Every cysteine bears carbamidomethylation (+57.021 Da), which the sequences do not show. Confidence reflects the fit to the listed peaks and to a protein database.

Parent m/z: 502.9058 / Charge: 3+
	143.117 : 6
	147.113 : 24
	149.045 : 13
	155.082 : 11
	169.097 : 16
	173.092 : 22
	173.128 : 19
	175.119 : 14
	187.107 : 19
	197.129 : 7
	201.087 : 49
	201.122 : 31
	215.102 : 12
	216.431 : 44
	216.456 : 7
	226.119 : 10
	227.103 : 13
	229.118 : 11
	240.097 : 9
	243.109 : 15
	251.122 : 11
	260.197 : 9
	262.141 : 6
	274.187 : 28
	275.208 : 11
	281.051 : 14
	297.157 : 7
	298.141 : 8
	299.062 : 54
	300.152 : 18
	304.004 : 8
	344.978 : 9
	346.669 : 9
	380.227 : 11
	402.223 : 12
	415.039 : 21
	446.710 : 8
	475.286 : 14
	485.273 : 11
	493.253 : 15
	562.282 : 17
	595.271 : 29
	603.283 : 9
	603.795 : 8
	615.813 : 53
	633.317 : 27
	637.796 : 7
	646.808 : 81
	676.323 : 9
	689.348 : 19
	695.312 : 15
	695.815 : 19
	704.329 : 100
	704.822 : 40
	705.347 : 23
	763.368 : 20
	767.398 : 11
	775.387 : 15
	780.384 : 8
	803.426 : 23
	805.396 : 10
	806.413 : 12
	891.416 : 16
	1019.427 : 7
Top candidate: VDSSDEDRISEVR
How sure: confident, 98%
Theoretical neutral mass: 1505.6958 Da | Mass error: -0.1 ppm | Cleavages seen: 5 of 12 | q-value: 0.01 | Source protein: Synaptojanin-1 (SYNJ1, O18964) | Observed mass: 1505.696 Da | Order not fixed by the main ion series: S3-D7, R8-E11
Annotated peaks:
	143.117 : 6 none
	147.113 : 24 none
	149.045 : 13 none
	155.082 : 11 none
	169.097 : 16 none
	173.092 : 22 none
	173.128 : 19 none
	175.119 : 14 y1+
	187.107 : 19 a2+
	197.129 : 7 none
	201.087 : 49 none
	201.122 : 31 none
	215.102 : 12 b2+
	216.431 : 44 none
	216.456 : 7 none
	226.119 : 10 none
	227.103 : 13 none
	229.118 : 11 none
	240.097 : 9 none
	243.109 : 15 none
	251.122 : 11 none
	260.197 : 9 none
	262.141 : 6 none
	274.187 : 28 y2+
	275.208 : 11 none
	281.051 : 14 none
	297.157 : 7 none
	298.141 : 8 none
	299.062 : 54 none
	300.152 : 18 none
	304.004 : 8 none
	344.978 : 9 none
	346.669 : 9 none
	380.227 : 11 y6++
	402.223 : 12 none
	415.039 : 21 none
	446.710 : 8 none
	475.286 : 14 none
	485.273 : 11 none
	493.253 : 15 y8-H2O++
	562.282 : 17 none
	595.271 : 29 none
	603.283 : 9 none
	603.795 : 8 none
	615.813 : 53 none
	633.317 : 27 none
	637.796 : 7 y11-H2O++
	646.808 : 81 y11++
	676.323 : 9 none
	689.348 : 19 none
	695.312 : 15 y12-H2O++
	695.815 : 19 y12-NH3++
	704.329 : 100 y12++
	704.822 : 40 none
	705.347 : 23 none
	763.368 : 20 none
	767.398 : 11 none
	775.387 : 15 none
	780.384 : 8 none
	803.426 : 23 none
	805.396 : 10 none
	806.413 : 12 none
	891.416 : 16 none
	1019.427 : 7 none

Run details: The sample was obtained from Bos taurus. Conditions of this sample: material: hypothalamic arcuate nucleus. The protease here was trypsin. Note that the data were acquired on Q Exactive HF with HCD fragmentation.